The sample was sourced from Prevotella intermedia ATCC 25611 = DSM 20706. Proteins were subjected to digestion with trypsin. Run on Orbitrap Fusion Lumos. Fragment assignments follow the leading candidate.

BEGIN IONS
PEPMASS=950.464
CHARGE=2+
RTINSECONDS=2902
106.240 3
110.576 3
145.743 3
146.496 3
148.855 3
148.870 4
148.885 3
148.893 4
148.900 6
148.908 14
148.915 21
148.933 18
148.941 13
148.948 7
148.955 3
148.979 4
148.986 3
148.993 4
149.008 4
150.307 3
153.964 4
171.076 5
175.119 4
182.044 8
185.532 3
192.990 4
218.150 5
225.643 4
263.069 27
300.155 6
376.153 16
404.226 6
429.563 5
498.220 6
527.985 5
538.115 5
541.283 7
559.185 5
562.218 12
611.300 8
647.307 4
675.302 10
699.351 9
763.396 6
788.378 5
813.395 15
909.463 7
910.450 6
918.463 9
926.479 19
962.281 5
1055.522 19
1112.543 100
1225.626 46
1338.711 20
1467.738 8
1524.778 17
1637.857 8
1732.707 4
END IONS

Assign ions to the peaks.
y1 +R (175.119), y4 +TGA (404.226), y5 +H (541.283), y7 +AS (699.351), y8 +N (813.395), y9 +L (926.479), y10 +E (1055.522), y11 +G (1112.543), y12 +L (1225.626), y13 +L (1338.711), y15 +GE (1524.778), y16 +L (1637.857), b2 +DM(ox) (263.069), b3 +L (376.153), b5 +GE (562.218), b6 +L (675.302), b7 +L (788.378), b5-CH4SO (498.220), b6-CH4SO (611.300), b9-CH4SO (910.450), a6 (647.307), parent-CH4SO²⁺ (918.463), internal-LGE (300.155)

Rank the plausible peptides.
DM(ox)LGELLGELNASHTGAR - 99%

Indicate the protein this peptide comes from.
Tricorn protease homolog (CUB97_03705, A0A2M8M8C2), residues 743 to 760; it is shared, with other genes numbering 13.

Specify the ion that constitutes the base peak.
Ion y11 is the peak at m/z 1112.543: the last 11 residues (GELNASHTGAR), charge 1+.

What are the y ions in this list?
y1, y4, y5, y7, y8, y9, y10, y11, y12, y13, y15 and y16.